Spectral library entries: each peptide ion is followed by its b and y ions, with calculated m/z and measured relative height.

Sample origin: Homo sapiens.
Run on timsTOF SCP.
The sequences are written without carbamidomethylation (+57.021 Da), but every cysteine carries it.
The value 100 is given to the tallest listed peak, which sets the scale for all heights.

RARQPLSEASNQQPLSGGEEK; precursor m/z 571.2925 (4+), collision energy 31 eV
BEGIN PEAKS
408.709,100 [y8(2+)]
505.281,92 [b9(2+)]
669.847,90 [b12(2+)]
605.818,89 [b11(2+)]
719.357,89 [y7]
816.410,87 [y8]
469.762,83 [b8(2+)]
462.219,68 [y4]
548.797,68 [b10(2+)]
606.273,67 [y6]
944.468,54 [y9]
512.305,46 [b4]
519.241,45 [y5]
733.877,28 [b13(2+)]
END PEAKS

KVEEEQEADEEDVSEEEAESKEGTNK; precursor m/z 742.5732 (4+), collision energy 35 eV
BEGIN PEAKS
548.267,100 [y5]
675.805,100 [y12(2+)]
372.182,86 [b6(2+)]
768.855,80 [y14(2+)]
611.283,77 [y11(2+)]
826.368,76 [y15(2+)]
743.357,73 [b6]
892.437,68 [y8]
486.256,61 [b4]
1187.506,52 [b10]
261.156,51 [y2]
1221.559,51 [y11]
1012.924,50 [y18(2+)]
472.222,49 [b8(2+)]
362.203,47 [y3]
676.362,46 [y6]
955.411,45 [y17(2+)]
1048.443,45 [y19(2+)]
943.437,40 [b8]
719.321,38 [y13(2+)]
963.474,38 [y9]
1092.517,36 [y10]
872.400,32 [b7]
615.298,31 [b5]
890.890,29 [y16(2+)]
1058.464,28 [b9]
357.213,13 [b3]
529.735,13 [b9(2+)]
END PEAKS

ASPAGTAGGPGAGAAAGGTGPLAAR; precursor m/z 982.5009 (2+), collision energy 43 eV
BEGIN PEAKS
895.427,100 [b12]
742.421,88 [y8]
685.399,55 [y7]
384.188,51 [b5]
327.166,50 [b4]
767.368,49 [b10]
824.390,49 [b11]
485.235,49 [b6]
613.294,48 [b8]
1069.575,47 [y13]
799.442,43 [y9]
1023.485,36 [b14]
870.479,35 [y10]
584.352,34 [y6]
246.156,31 [y2]
1140.612,31 [y14]
1165.560,28 [b16]
1294.686,27 [y16]
670.315,24 [b9]
941.516,24 [y11]
1408.729,22 [y18]
1479.766,22 [y19]
556.273,22 [b7]
1351.708,15 [y17]
952.448,15 [b13]
527.330,11 [y5]
END PEAKS

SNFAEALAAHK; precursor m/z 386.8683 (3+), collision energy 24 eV
BEGIN PEAKS
426.246,100 [y4]
610.367,68 [y6]
284.172,53 [y2]
739.410,46 [y7]
355.209,43 [y3]
370.208,43 [y7(2+)]
479.261,38 [y9(2+)]
539.330,38 [y5]
405.727,34 [y8(2+)]
810.447,31 [y8]
549.230,28 [b5]
270.169,27 [y5(2+)]
420.188,27 [b4]
349.151,25 [b3]
620.267,24 [b6]
END PEAKS

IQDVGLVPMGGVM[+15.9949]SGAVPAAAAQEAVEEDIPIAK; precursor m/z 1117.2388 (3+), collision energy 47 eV
BEGIN PEAKS
725.419,100 [b7]
428.287,94 [y4]
861.949,88 [y17(2+)]
1483.764,88 [y14]
513.267,86 [b5]
541.371,83 [y5]
456.245,80 [b4]
911.483,70 [y18(2+)]
671.348,68 [y12(2+)]
785.440,67 [y7]
1013.551,62 [y9]
1084.589,58 [y10]
626.351,44 [b6]
914.483,37 [y8]
1627.818,14 [b17]
END PEAKS

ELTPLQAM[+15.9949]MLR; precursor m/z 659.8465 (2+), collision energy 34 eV
BEGIN PEAKS
344.182,100 [b3]
419.243,91 [y3]
243.134,81 [b2]
566.279,74 [y4]
637.316,69 [y5]
878.459,63 [y7]
975.511,54 [y8]
1076.559,50 [y9]
554.318,48 [b5]
765.375,41 [y6]
END PEAKS

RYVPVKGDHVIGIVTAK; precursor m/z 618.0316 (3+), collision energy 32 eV
BEGIN PEAKS
717.914,100 [b13(2+)]
848.493,80 [y16(2+)]
619.367,69 [y12(2+)]
632.862,69 [b11(2+)]
526.785,65 [b9(2+)]
800.478,63 [b7]
469.295,57 [y9(2+)]
576.320,56 [b10(2+)]
661.372,56 [b12(2+)]
555.319,54 [y11(2+)]
319.198,54 [y3]
937.583,54 [y9]
853.491,52 [b16(2+)]
418.266,52 [y4]
817.972,50 [b15(2+)]
419.240,49 [b3]
743.456,47 [b6]
458.256,46 [b8(2+)]
767.449,45 [b14(2+)]
615.361,37 [b5]
526.809,36 [y10(2+)]
701.456,35 [y7]
915.505,32 [b8]
800.524,28 [y8]
588.372,23 [y6]
1052.564,20 [b9]
END PEAKS

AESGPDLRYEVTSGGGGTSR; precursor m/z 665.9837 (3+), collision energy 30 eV
BEGIN PEAKS
534.263,100 [y6]
339.662,65 [y8(2+)]
591.284,36 [y7]
1318.627,32 [b12]
826.405,29 [b8]
678.317,29 [y8]
779.364,22 [y9]
559.759,20 [b10(2+)]
END PEAKS

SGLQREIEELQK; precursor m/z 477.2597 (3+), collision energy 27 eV
BEGIN PEAKS
643.359,100 [y10(2+)]
671.870,97 [y11(2+)]
517.298,60 [y4]
336.177,59 [b6(2+)]
275.171,46 [y2]
522.788,46 [y8(2+)]
646.341,46 [y5]
388.255,44 [y3]
578.304,43 [b10(2+)]
586.817,39 [y9(2+)]
888.467,38 [y7]
258.145,38 [b3]
671.347,33 [b6]
913.474,30 [b8]
759.425,29 [y6]
521.762,28 [b9(2+)]
1042.516,26 [b9]
542.305,21 [b5]
END PEAKS

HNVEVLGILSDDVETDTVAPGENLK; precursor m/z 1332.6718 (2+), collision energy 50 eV
BEGIN PEAKS
749.394,100 [b7]
657.357,95 [y6]
928.510,89 [y9]
374.240,83 [y3]
728.394,55 [y7]
END PEAKS

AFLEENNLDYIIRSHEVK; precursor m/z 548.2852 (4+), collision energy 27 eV
BEGIN PEAKS
375.224,100 [y3]
630.341,100 [y10(2+)]
572.827,78 [y9(2+)]
929.968,72 [y15(2+)]
931.452,72 [b8]
434.754,71 [y7(2+)]
246.181,69 [y2]
865.447,63 [y14(2+)]
686.883,59 [y11(2+)]
986.510,57 [y16(2+)]
491.296,56 [y8(2+)]
704.325,51 [b6]
818.368,40 [b7]
755.416,39 [y6]
461.239,38 [b4]
332.197,37 [b3]
868.500,34 [y7]
END PEAKS

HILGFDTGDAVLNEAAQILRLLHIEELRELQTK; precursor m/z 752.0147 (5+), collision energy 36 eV
BEGIN PEAKS
364.234,100 [b3]
478.727,77 [b9(2+)]
1027.484,61 [b10]
683.351,59 [b6]
568.324,57 [b5]
841.420,54 [b8]
784.399,53 [b7]
248.160,49 [y2]
392.703,48 [b7(2+)]
421.256,48 [b4]
387.727,43 [y6(2+)]
956.447,37 [b9]
629.854,28 [y10(2+)]
514.246,20 [b10(2+)]
1126.553,16 [b11]
1491.806,6 [b27(2+)]
END PEAKS

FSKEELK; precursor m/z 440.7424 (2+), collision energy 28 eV
BEGIN PEAKS
733.409,100 [y6]
260.197,89 [y2]
363.203,83 [b3]
646.377,69 [y5]
518.282,19 [y4]
621.288,9 [b5]
END PEAKS

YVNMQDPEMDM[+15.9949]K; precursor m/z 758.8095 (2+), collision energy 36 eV
BEGIN PEAKS
377.182,100 [b3]
540.216,95 [y4]
669.258,67 [y5]
1009.396,42 [y8]
751.308,41 [b6]
263.139,39 [b2]
409.175,38 [y3]
1108.444,31 [b9]
1254.480,27 [y10]
766.311,26 [y6]
881.338,25 [y7]
508.222,23 [b4]
636.281,23 [b5]
END PEAKS